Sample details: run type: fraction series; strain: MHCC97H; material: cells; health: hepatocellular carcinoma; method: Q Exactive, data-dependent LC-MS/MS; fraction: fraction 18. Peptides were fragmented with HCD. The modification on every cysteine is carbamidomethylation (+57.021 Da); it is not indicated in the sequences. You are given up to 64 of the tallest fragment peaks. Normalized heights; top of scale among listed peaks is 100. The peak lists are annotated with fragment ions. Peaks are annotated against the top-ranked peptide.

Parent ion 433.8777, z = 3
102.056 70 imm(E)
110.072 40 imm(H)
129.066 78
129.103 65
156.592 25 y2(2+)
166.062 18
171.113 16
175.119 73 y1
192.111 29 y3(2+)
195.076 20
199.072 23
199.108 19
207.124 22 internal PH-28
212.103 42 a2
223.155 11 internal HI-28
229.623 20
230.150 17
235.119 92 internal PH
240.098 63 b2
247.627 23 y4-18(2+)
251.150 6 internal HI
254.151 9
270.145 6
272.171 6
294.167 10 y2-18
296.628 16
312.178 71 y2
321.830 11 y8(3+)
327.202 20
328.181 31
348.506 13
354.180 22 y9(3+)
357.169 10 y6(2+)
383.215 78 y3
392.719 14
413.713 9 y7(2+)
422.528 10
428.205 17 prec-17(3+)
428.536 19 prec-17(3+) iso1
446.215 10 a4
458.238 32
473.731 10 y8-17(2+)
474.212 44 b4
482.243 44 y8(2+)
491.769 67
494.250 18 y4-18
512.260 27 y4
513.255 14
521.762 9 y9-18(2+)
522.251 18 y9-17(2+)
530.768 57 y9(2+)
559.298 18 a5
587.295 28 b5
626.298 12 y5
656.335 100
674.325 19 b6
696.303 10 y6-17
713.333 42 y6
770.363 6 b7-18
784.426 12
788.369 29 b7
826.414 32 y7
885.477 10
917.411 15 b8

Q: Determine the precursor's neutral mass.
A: 1298.611 Da [(m/z − 1.00728) × 3].

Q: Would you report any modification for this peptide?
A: Yes. Modification entry: cyclisation to pyroglutamate on the N-terminus.

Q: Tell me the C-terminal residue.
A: Arginine (R).

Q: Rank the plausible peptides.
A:
1) (pyro)-QQPHISNEAHR: high, 99%